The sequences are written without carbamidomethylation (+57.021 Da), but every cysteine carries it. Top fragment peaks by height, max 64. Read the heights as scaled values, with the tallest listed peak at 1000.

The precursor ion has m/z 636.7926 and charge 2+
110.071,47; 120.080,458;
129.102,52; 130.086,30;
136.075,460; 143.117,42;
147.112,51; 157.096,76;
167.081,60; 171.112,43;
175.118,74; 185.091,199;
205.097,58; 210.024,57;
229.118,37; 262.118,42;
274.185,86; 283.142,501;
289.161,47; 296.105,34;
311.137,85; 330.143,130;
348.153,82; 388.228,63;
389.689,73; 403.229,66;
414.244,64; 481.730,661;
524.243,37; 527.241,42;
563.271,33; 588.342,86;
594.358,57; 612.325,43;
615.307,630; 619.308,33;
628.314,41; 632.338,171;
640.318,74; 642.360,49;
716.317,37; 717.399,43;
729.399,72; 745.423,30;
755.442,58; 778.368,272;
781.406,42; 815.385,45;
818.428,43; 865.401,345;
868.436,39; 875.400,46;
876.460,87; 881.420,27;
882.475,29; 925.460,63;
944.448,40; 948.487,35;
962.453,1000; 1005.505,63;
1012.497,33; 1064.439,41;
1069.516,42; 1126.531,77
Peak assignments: 175.118 is y1 +R; 274.185 is y2 +V; 403.229 is y3 +E; 615.307 is y5 +PD; 778.368 is y6 +Y; 389.689 is y6++; 865.401 is y7 +S; 962.453 is y8 +P; 481.730 is y8++; 311.137 is b2 +FY; 944.448 is y8-H2O; 283.142 is a2; 157.096 is int PS-CO; 167.081 is int PS-H2O; 185.091 is int PS; 229.118 is int EV; 330.143 is int YPS-H2O; 348.153 is int YPS; 120.080 is imm(F); 136.075 is imm(Y)
Rank 1: FYPSYPDEVR (99%)
Modified residues: none
Precursor error: -9.1 ppm
Intensity explained: 70%
Protein match: Arylsulfatase A (ARSA, P15289)
Location: 375-384
Species: Homo sapiens
Specificity: one end was not made by the enzyme

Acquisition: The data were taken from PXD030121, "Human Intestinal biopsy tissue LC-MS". Source species: Homo sapiens. The sample: material: colon biopsy tissue; clinical group: severe ulcerative colitis; treatment: none (no infliximab history). Digestion protease: trypsin. Measured on Orbitrap Exploris 480 (HCD).